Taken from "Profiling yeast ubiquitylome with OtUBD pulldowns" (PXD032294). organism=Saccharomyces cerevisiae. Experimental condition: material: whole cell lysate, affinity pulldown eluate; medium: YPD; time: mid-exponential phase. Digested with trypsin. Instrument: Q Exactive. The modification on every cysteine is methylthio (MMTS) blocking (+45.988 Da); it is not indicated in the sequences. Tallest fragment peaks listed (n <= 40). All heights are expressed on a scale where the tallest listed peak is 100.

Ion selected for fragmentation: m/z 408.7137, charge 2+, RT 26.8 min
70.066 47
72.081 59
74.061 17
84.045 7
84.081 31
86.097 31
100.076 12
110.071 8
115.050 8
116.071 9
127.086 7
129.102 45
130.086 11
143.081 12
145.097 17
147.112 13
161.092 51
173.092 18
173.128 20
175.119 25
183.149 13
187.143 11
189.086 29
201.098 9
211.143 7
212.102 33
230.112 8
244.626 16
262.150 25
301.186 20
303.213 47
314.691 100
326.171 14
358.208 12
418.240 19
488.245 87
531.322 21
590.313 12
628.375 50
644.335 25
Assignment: ATGVPESR (prob. 99%)
Calculated mass: 815.4137 Da
Matched intensity: 40%
Bond coverage: 5 of 7
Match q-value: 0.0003
Source protein: LETM1 domain-containing protein YLH47, mitochondrial (YLH47, Q06493)
Location: 221-228
Species: Saccharomyces cerevisiae
Precursor neutral mass: 815.413 Da
What each peak is:
70.066,Imm-P
72.081,Imm-V
74.061,Imm-T
84.045,Imm-E-18
145.097,a2
173.092,b2
175.119,y1
212.102,b3-18
230.112,b3
244.626,y4^2+
262.150,y2
326.171,int VPE
488.245,y4
644.335,y6